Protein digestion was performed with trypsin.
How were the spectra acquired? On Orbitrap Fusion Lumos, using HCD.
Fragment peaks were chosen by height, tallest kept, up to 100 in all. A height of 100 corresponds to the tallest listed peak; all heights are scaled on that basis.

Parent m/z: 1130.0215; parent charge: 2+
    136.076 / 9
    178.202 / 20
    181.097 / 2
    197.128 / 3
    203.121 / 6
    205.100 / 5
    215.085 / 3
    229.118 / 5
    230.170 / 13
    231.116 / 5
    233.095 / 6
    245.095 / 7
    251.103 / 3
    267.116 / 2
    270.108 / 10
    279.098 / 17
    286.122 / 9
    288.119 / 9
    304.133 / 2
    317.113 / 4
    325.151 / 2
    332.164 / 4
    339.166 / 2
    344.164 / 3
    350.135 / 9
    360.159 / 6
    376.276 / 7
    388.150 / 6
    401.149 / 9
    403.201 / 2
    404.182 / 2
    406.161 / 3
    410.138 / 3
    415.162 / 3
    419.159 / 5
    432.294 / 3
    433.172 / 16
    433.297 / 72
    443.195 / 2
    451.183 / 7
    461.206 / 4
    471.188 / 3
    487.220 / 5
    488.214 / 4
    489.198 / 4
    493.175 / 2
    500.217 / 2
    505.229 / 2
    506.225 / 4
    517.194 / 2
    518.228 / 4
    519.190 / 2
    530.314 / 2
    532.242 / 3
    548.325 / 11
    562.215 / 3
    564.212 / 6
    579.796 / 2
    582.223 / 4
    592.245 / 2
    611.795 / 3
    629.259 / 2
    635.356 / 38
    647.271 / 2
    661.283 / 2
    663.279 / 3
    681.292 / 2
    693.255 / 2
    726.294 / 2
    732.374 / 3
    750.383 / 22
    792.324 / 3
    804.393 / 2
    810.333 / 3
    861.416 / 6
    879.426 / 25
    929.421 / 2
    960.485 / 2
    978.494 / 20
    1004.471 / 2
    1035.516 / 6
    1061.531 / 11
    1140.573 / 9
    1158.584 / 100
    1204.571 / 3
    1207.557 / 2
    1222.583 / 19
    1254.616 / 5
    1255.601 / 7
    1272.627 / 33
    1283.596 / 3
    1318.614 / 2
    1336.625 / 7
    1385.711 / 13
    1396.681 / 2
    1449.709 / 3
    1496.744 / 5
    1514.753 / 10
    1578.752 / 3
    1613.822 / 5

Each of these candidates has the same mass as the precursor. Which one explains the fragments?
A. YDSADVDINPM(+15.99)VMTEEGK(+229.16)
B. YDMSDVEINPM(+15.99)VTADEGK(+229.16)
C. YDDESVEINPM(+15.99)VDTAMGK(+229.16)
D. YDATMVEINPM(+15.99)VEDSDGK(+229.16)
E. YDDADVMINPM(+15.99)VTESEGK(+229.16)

The answer is D, YDATMVEINPM(+15.99)VEDSDGK(+229.16).

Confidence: 95%
Ions assigned: y1 (376.276), y2 (433.297), y3 (548.325), y4 (635.356), y5 (750.383), y6 (879.426), y7 (978.494), y9 (1222.583), y9++ (611.795), y10 (1336.625), y11 (1449.709), y12 (1578.752), b2 (279.098), b3 (350.135), b4 (451.183), b5 (582.223), b6 (681.292), b7 (810.333), y3-H2O (530.314), y5-H2O (732.374), y6-H2O (861.416), y7-H2O (960.485), y8-CH4SO (1061.531), y9-CH4SO (1158.584), y9-H2O (1204.571), y9-CH4SO++ (579.796), y10-CH4SO (1272.627), y10-H2O (1318.614), y11-CH4SO (1385.711), y12-CH4SO (1514.753), y13-CH4SO (1613.822), b4-H2O (433.172), b5-H2O (564.212), b6-H2O (663.279), b7-H2O (792.324), a2 (251.103), internal MV-CO (203.121), internal TM-CO (205.100), internal TM-H2O (215.085), internal VE (229.118), internal MV (231.116), internal TM (233.095), internal PM(+15.99) (245.095), internal DAT-H2O (270.108), internal ATM-H2O (286.122), internal DAT (288.119), internal ATM (304.133), internal TMV (332.164), internal PM(+15.99)V (344.164), internal MVE (360.159), internal ATMV (403.201), internal DATM (419.159), internal TMVE (461.206), Y immonium (136.076), cleaved tag (230.170)